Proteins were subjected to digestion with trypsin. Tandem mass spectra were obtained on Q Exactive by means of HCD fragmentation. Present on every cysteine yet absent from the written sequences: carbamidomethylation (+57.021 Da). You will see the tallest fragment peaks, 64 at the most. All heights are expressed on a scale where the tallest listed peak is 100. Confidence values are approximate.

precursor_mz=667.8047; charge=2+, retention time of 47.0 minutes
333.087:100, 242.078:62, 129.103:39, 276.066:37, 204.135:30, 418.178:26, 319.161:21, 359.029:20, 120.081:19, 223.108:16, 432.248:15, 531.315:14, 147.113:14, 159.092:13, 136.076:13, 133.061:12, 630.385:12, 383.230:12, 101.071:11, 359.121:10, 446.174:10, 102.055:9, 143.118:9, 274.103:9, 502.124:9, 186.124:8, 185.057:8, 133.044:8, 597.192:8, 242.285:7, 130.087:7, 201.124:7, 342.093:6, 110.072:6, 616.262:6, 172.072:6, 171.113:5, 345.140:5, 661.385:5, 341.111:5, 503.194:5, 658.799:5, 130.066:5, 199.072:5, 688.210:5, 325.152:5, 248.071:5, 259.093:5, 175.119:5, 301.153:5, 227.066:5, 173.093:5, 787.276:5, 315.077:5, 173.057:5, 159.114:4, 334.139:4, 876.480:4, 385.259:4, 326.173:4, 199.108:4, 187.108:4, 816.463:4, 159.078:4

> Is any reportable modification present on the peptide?
No, none to report.

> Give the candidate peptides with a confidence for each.
1. QDDCWVVIDGK (99%)

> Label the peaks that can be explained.
101.07 -> a1+; 129.10 -> y1-H2O+; 130.09 -> y1-NH3+; 133.04 -> C(cam) immonium; 147.11 -> y1+; 159.09 -> W immonium; 186.12 -> y2-H2O+; 187.11 -> y2-NH3+; 204.14 -> y2+; 227.07 -> b2-NH3+; 301.15 -> y3-H2O+; 319.16 -> y3+; 341.11 -> b3-H2O+; 342.09 -> b3-NH3+; 359.12 -> b3+; 432.25 -> y4+; 502.12 -> b4-NH3+; 531.32 -> y5+; 630.39 -> y6+; 658.80 -> p-H2O++; 688.21 -> b5-NH3+; 787.28 -> b6-NH3+; 816.46 -> y7+

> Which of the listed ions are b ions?
b3.

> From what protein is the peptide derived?
Cytochrome b5 isoform A (CB5-A, Q9FDW8, Arabidopsis thaliana), residues 19 to 29; the same sequence is also encoded elsewhere (other genes: 1).